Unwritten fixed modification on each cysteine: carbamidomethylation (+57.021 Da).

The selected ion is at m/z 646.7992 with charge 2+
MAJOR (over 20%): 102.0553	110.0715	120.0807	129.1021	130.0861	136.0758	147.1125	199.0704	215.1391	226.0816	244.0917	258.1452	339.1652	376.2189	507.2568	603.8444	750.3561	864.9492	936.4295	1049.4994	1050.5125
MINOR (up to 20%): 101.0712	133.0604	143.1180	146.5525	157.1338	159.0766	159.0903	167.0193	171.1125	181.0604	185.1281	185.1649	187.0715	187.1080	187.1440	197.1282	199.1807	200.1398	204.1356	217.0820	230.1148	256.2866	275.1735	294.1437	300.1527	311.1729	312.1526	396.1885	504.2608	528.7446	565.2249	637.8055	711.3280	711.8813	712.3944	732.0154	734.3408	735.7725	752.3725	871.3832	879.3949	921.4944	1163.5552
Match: ENLGQ(+0.98)GWMTQK
Assignment confidence: 99%
Modifications: deamidation on Q5
Formula: C55H85N15O19S
Monoisotopic mass: 1291.5867 Da
Share of listed intensity explained: 58%
Backbone bonds with an ion: 9 of 10
Protein: Epoxide hydrolase 1 (EPHX1, P07099)
Measured neutral mass: 1291.584 Da
Residues the ladder does not order: G6-W7
Peak assignments:
101.07	immonium Q
102.06	a1
129.10	y1-H2O
130.09	y1-NH3
143.12	internal LG-CO
147.11	y1
159.08	internal GQ(+0.98)-CO
159.09	immonium W
171.11	internal LG
187.07	internal GQ(+0.98)
226.08	b2-H2O
230.11	internal TQ
244.09	b2
258.15	y2-NH3
275.17	y2
300.15	internal LGQ(+0.98)
339.17	b3-H2O
376.22	y3
396.19	b4-H2O
507.26	y4
637.81	precursor-H2O++
750.36	y6
879.39	y7
936.43	y8
1049.50	y9
1163.56	y10

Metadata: organism=Homo sapiens. Sample details: method: Q Exactive, LC-MS/MS. Digestion: trypsin. Precursors were fragmented using HCD.